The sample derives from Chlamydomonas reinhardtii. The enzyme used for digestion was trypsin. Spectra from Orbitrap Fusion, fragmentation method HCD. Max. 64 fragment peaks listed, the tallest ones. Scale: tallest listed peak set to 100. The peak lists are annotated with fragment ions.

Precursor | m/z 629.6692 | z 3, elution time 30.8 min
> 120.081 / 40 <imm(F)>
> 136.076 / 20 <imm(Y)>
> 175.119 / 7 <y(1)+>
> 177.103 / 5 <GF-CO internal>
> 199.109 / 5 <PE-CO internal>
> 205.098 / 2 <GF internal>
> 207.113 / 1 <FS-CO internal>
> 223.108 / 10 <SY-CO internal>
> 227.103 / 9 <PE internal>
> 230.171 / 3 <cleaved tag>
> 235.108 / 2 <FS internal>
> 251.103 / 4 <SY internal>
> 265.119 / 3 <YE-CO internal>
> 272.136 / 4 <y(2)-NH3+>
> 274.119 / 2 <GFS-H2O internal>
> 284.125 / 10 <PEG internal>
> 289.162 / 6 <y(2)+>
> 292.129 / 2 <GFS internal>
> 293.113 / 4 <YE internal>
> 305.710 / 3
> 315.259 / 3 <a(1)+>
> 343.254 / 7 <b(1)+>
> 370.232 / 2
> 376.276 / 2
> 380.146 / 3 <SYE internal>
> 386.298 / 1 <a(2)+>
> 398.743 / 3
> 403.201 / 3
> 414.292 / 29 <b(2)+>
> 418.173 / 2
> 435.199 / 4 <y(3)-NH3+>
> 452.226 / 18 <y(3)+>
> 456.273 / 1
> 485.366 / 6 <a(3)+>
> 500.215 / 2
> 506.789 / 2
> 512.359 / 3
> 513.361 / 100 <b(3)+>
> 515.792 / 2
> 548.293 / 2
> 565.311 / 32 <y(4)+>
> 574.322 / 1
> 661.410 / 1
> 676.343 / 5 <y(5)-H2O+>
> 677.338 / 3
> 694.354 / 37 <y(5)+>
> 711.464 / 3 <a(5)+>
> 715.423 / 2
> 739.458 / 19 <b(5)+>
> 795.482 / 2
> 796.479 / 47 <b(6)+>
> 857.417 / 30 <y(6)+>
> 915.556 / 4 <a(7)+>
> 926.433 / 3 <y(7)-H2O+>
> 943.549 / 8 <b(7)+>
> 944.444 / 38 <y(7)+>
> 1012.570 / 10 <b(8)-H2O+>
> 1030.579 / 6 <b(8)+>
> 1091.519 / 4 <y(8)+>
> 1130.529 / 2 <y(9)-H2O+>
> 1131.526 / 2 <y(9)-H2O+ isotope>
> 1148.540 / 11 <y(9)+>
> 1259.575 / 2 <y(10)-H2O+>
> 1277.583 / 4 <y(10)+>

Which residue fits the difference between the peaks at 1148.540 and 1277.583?
Observed difference: 129.043. Matching residue: glutamate (E). Residue mass: 129.043.

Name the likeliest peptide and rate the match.
1. (tmt)-IAVPEGFSYELYNR [0.99]

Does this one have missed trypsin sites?
No, none.

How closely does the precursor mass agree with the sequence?
Since the calculated m/z is 629.6665, the error works out to +4.3 ppm.

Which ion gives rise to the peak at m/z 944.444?
m/z 944.444 is labelled y(7)+, which refers to the last 7 residues (SYELYNR), charge 1+.